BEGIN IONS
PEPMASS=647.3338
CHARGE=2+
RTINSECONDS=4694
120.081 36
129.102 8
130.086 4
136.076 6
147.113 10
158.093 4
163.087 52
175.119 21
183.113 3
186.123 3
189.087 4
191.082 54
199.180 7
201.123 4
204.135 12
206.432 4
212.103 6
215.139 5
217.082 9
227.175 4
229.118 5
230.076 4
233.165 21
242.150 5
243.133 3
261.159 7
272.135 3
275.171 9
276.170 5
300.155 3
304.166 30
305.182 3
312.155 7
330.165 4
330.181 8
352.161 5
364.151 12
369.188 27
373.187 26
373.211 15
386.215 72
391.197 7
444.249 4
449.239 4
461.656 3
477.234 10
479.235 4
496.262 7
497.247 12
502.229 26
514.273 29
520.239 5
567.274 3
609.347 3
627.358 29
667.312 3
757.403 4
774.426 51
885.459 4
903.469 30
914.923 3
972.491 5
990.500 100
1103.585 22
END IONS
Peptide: [+43.0058]-FISEFLQPNR - 0.99
Modifications: carbamylation on the N-terminus; Formula: C59H88N16O17; Calculated mass: 1292.6513 Da; Mass error: +1.3 ppm; Intensity explained: 84%; Bond coverage: 8 of 9; From protein: 2'-5'-oligoadenylate synthase 3 (OAS3, Q9Y6K5); Position in protein: 758-767; Taxon: Homo sapiens; Measured neutral mass: 1292.653 Da; Order not shown by the fragments: P8-N9
What each peak is: y1 at 175.119, y3 at 386.215, y4 at 514.273, y5 at 627.358, y6 at 774.426, y7 at 903.469, y8 at 990.500, y9 at 1103.585, b1 at 191.082, b2 at 304.166, b3 at 391.197, b4 at 520.239, b5 at 667.312, y1-NH3 at 158.093, y2-NH3 at 272.135, y3-NH3 at 369.188, y4-H2O at 496.262, y4-NH3 at 497.247, y6-NH3 at 757.403, y7-H2O at 885.459, y8-H2O at 972.491, b3-H2O at 373.187, b4-H2O at 502.229, a1 at 163.087, a2 at 276.170, int(IS-H2O) at 183.113, int(SE-CO) at 189.087, int(IS) at 201.123, int(PN) at 212.103, int(SE) at 217.082, int(FL-CO) at 233.165, int(LQ) at 242.150, int(FL) at 261.159, int(ISE-H2O) at 312.155, int(ISE) at 330.165, int(SEF) at 364.151, int(ISEF) at 477.234, immonium F at 120.081

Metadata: In terms of species, the sample is from Homo sapiens. Experimental condition: clinical group: histologically normal; time: adult; material: CD4+ T cells; extract: basic reversed-phase peptide fractionation; method: basic reversed-phase fractionation, LTQ Orbitrap Elite; fraction: 02. For digestion, trypsin was used. Fragmentation used: HCD.